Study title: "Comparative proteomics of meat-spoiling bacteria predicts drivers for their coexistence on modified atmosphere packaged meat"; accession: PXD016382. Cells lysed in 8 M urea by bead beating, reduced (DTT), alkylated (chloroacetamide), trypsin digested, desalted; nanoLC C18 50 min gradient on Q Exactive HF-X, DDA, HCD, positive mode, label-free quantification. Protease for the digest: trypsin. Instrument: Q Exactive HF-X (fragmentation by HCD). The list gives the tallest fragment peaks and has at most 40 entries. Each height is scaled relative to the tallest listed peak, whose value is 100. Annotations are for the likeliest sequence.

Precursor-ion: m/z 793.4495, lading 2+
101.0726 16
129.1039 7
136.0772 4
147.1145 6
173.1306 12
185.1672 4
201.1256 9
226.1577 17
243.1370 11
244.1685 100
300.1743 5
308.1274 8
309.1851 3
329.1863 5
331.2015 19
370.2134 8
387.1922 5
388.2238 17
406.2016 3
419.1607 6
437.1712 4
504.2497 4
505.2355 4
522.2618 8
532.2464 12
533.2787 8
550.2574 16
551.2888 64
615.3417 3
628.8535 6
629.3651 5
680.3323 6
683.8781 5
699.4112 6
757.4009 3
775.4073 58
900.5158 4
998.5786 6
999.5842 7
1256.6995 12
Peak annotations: y1-H2O+ (129.1039), y1+ (147.1145), a2+ (185.1672), y5+ (615.3417), y8+ (900.5158), y9+ (999.5842)
Best hit: IVTDSAVALTPEEIK
Est. probability: 90%
Modifications: none
Chemical formula: C70H120N16O25
Mass error: +14.7 ppm
Explained intensity: 6%
Backbone bonds with an ion: 4 of 14
Neutral mass: 1584.884 Da
Residues the ladder does not order: I1-A6, A8-T10, P11-I14